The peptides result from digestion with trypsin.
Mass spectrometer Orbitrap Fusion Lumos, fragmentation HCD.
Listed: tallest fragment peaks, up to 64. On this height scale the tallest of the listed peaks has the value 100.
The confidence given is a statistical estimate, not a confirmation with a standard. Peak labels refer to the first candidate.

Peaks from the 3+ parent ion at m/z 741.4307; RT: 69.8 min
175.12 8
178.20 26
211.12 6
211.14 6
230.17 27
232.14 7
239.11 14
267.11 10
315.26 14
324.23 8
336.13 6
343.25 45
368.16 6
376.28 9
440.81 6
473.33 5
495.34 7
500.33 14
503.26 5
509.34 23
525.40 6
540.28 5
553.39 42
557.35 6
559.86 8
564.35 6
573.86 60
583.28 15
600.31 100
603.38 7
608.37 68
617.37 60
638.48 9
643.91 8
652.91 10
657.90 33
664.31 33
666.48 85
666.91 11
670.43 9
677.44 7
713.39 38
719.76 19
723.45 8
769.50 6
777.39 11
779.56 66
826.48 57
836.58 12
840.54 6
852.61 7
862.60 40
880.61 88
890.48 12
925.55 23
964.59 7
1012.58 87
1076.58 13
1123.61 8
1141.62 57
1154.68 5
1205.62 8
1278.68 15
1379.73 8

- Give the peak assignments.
  y1: 175.12
int(TH-CO): 211.12
int(PL): 211.14
whole tag: 230.17
int(TH): 239.11
int(HE): 267.11
a1: 315.26
int(PLL): 324.23
b1: 343.25
int(THE): 368.16
b7-H2O^2: 500.33
y5-CH4SO: 503.26
b7^2: 509.34
a3: 525.40
b3: 553.39
b8^2: 573.86
y6-CH4SO: 600.31
b9-H2O^2: 608.37
b9^2: 617.37
a4: 638.48
b10-H2O^2: 657.90
y6: 664.31
b4: 666.48
b10^2: 666.91
y7-CH4SO: 713.39
b11^2: 723.45
y7: 777.39
b5: 779.56
y8-CH4SO: 826.48
a6: 852.61
b6-H2O: 862.60
b6: 880.61
y8: 890.48
y9-CH4SO: 925.55
y10-CH4SO: 1012.58
y10: 1076.58
y11-CH4SO: 1141.62
y11: 1205.62
y12-CH4SO: 1278.68
y13-CH4SO: 1379.73

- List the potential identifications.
  (tmt)-LPLLLTHESVLLPGSTM(ox)R, 99%

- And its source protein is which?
  Lon protease homolog 2, peroxisomal (Lonp2, Q9DBN5), residues 13 to 30.

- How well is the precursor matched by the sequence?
  Calc. m/z 741.4308, error -0.2 ppm.

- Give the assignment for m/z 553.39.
  m/z 553.39, ion b3, the first 3 residues (LPL), charge 1+.